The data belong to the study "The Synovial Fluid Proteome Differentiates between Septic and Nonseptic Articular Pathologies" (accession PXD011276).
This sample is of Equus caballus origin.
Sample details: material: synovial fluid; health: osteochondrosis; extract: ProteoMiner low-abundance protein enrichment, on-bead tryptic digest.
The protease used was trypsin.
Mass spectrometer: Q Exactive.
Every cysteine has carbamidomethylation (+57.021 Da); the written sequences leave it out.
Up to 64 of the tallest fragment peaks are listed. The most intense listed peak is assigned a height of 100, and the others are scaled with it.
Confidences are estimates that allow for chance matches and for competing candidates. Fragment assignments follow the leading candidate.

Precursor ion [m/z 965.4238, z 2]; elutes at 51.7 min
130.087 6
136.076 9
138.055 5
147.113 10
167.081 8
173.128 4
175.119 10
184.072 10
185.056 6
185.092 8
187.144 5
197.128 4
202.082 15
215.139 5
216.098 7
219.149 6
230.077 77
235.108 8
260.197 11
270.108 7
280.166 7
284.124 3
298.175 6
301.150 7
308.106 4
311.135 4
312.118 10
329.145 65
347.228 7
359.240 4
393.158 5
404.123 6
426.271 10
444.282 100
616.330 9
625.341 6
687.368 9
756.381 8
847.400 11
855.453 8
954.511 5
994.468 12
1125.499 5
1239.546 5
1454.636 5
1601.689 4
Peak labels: y1 147.113 | y2 260.197 | y3 347.228 | y4 444.282 | y6 616.330 | y7 687.368 | y8 847.400 | y9 994.468 | y10 1125.499 | y11 1239.546 | y13 1454.636 | b2 230.077 | b3 329.145 | y1-NH3 130.087 | y4-H2O 426.271 | b3-H2O 311.135 | b3-NH3 312.118 | a2 202.082 | a3 301.150 | internal-PS-H2O 167.081 | internal-PS 185.092 | internal-SQ 216.098 | internal-FS 235.108 | internal-GDP 270.108 | internal-PSL-H2O 280.166 | internal-PSL 298.175 | internal-FC 308.106 | internal-NMF 393.158 | internal-CAGD 404.123
Sequences that fit: {"NDVFSQNMFCAGDPSLK": 0.99}
Formula: C82H124N22O28S2 | Matched intensity: 81% | Cleavages seen: 13 of 16 | Species: Equus caballus | Order taken from the database: N1-D2, S5-Q6, G12-D13